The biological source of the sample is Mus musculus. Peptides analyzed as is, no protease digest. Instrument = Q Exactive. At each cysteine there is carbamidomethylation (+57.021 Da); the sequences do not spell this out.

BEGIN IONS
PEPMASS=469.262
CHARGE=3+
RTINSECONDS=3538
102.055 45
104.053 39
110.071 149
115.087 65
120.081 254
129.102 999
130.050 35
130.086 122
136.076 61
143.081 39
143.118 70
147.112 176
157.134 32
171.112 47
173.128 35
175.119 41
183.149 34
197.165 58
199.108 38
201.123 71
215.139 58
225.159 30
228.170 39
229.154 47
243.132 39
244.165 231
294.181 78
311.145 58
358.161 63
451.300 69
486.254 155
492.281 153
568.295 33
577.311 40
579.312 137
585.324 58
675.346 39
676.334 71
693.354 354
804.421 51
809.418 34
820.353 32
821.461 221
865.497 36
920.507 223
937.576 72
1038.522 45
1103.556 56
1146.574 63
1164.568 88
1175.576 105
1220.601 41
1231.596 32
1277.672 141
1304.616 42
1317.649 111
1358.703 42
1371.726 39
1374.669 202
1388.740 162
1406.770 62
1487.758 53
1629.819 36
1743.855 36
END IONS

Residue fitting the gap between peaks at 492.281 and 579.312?
That is a gap of 87.031, so it matches serine (S) (residue mass 87.032).

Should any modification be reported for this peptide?
No.

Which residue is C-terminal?
That is lysine (K).

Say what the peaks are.
y1 +K = 147.112 | y2 +F = 294.181 | y4 +PT = 492.281 | y5 +S = 579.312 | y6 +N = 693.354 | y11 = 1277.672 | b4 = 486.254 | b5 +V = 585.324 | y1-H2O = 129.102 | y1-NH3 = 130.086 | y6-H2O = 675.346 | y6-NH3 = 676.334 | y7-NH3 = 804.421 | y10-H2O = 1146.574 | b2-NH3 = 225.159 | b5-NH3 = 568.295 | LED internal = 358.161 | imm E = 102.055 | imm F = 120.081

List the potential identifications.
KLEDVKNSPTFK, 0.99